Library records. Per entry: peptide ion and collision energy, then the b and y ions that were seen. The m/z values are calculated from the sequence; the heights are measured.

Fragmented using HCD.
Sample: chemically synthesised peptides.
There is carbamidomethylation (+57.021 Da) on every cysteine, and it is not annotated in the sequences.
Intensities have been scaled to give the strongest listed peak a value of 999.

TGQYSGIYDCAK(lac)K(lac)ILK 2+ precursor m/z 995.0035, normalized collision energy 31
147.113 738 y(1)
260.197 533 y(2)
287.135 999 b(3)
373.281 193 y(3)
573.397 396 y(4)
594.252 244 b(6)
707.336 82 b(7)
708.809 75 b(12) 2+
726.892 90 y(11) 2+
773.513 111 y(5)
844.550 72 y(6)
851.940 20 y(13) 2+
870.399 182 b(8)
944.480 10 y(15) 2+
985.426 34 b(9)
1004.581 35 y(7)
1452.777 10 y(11)

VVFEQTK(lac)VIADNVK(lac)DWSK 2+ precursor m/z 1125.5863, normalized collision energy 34
147.113 222 y(1)
199.144 928 b(2)
234.145 497 y(2)
346.213 360 b(3)
420.224 829 y(3)
475.255 179 b(4)
535.251 845 y(4)
603.314 80 b(5)
704.361 134 b(6)
735.367 999 y(5)
758.406 55 b(13) 2+
834.436 237 y(6)
904.477 151 b(7)
948.479 509 y(7)
1063.505 408 y(8)
1134.543 771 y(9)
1247.627 730 y(10)
1346.695 447 y(11)
1546.811 143 y(12)
1647.859 139 y(13)

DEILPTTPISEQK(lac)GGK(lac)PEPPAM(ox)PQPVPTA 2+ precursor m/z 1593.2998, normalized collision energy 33
288.155 999 y(3)
358.161 423 b(3)
709.388 403 y(7)
1121.566 806 y(11)

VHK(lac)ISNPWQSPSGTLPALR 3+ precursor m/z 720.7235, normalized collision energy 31
175.119 270 y(1)
237.135 225 b(2)
285.192 25 y(5) 2+
288.203 93 y(2)
376.208 171 b(6) 2+
424.735 132 b(7) 2+
437.251 312 b(3)
456.293 848 y(4)
499.785 135 y(10) 2+
517.775 28 b(8) 2+
550.335 215 b(4)
563.814 42 y(11) 2+
569.377 71 y(5)
625.320 43 b(10) 2+
637.367 68 b(5)
670.425 60 y(6)
705.380 33 y(13) 2+
727.446 232 y(7)
751.410 938 b(6)
762.402 10 y(14) 2+
796.397 12 b(14) 2+
814.478 332 y(8)
848.462 110 b(7)
862.460 14 y(16) 2+
911.531 999 y(9)
998.563 748 y(10)
1034.542 147 b(8)
1126.621 277 y(11)
1162.600 56 b(9)
1249.632 66 b(10)
1346.685 15 b(11)

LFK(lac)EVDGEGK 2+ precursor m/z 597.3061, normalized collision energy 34
147.113 96 y(1)
204.134 340 y(2)
261.160 135 b(2)
333.177 60 y(3)
390.198 466 y(4)
461.276 213 b(3)
467.230 181 y(8) 2+
505.225 408 y(5)
540.764 165 y(9) 2+
590.318 35 b(4)
604.294 500 y(6)
689.387 12 b(5)
733.336 860 y(7)
933.452 999 y(8)
1080.521 235 y(9)

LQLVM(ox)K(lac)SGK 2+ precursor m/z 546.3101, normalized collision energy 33
147.113 78 y(1)
204.134 101 y(2)
242.150 997 b(2)
291.166 192 y(3)
319.663 15 y(5) 2+
355.234 172 b(3)
369.197 67 y(6) 2+
425.739 25 y(7) 2+
489.768 12 y(8) 2+
491.282 289 y(4)
601.338 18 b(5)
638.318 465 y(5)
737.386 545 y(6)
850.470 999 y(7)
978.529 99 y(8)